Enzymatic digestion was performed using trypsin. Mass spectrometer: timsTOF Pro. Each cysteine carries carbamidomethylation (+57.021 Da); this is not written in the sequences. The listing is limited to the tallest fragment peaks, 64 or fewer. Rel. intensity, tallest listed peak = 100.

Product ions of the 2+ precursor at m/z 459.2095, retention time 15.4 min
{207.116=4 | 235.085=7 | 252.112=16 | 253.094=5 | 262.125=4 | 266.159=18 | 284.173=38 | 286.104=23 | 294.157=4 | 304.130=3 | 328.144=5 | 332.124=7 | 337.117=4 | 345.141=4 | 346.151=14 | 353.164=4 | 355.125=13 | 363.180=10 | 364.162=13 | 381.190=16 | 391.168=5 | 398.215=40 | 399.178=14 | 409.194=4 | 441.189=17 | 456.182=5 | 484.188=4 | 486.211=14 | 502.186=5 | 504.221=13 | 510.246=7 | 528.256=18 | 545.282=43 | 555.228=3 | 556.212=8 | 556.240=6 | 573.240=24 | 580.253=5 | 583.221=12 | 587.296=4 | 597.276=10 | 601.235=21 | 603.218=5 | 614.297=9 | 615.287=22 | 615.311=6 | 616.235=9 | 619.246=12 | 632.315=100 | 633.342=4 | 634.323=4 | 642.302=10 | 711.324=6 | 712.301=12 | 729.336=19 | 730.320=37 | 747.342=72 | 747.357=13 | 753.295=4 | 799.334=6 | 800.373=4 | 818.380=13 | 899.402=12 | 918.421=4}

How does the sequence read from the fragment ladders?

Neutral mass 916.404 Da (precursor m/z 459.2095, 2+).

y ions in order from the C-terminus, measured from water plus a proton (19.018):
y2 284.173: +265.155 = tentatively H + K, order unknown
y3 398.215: +114.042 = N
y4 545.282: +147.067 = F
y5 632.315: +87.033 = S
y6 747.342: +115.027 = D
y7 818.380: +71.038 = A
End of the y ladder to MH+: 99.03 = A with the terminal +27.99

That gives [Formyl]-AADSFN(265.155 Da); these steps do not settle the rest.

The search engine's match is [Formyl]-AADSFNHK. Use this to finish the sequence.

Gap 265.155 -> HK (265.154)
Its calculated mass is 916.404 Da, and the precursor gives 916.404.

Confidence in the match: 0.90
Annotated peaks: 284.173 = y2, 398.215 = y3, 545.282 = y4, 632.315 = y5, 747.342 = y6, 818.380 = y7, 286.104 = b3, 266.159 = y2-H2O, 381.190 = y3-NH3, 528.256 = y4-NH3, 615.287 = y5-NH3, 729.336 = y6-H2O, 730.320 = y6-NH3, 800.373 = y7-H2O, 355.125 = b4-H2O, 616.235 = b6-H2O, 753.295 = b7-H2O, 399.178 = int. FNH, 486.211 = int. SFNH